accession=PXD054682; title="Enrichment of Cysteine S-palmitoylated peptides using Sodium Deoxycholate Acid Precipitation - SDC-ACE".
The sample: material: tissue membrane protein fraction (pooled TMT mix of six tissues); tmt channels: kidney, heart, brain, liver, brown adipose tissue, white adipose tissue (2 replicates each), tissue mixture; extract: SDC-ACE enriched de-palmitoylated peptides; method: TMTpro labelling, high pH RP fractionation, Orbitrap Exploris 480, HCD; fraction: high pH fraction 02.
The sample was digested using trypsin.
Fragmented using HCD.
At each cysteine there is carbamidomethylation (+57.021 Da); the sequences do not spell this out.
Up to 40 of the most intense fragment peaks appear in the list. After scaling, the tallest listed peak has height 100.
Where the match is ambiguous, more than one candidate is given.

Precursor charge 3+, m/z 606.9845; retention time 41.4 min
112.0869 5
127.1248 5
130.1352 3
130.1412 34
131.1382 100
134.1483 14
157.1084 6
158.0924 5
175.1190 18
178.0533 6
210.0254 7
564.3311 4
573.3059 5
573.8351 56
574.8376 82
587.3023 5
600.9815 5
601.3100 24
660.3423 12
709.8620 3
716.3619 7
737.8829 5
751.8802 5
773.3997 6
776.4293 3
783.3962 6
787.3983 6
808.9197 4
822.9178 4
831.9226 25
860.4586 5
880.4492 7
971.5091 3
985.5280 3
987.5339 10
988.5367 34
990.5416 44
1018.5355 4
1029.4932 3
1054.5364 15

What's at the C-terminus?
Arginine, written R.

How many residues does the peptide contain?
The peptide has 16 residues.

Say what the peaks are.
831.9226 = y15++, 601.3100 = precursor-NH3+++, 175.1190 = y1, 660.3423 = y7, 716.3619 = b12++, 783.3962 = y14++, 157.1084 = y1-H2O, 787.3983 = b14++, 112.0869 = Imm-R-NH3, 600.9815 = precursor-H2O+++, 158.0924 = y1-NH3, 860.4586 = y9, 573.3059 = y6, 751.8802 = b13++, 822.9178 = b15++, 709.8620 = y13++, 1029.4932 = b8-NH3

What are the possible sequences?
RPFLCRESLSGQAAAR, probability 0.99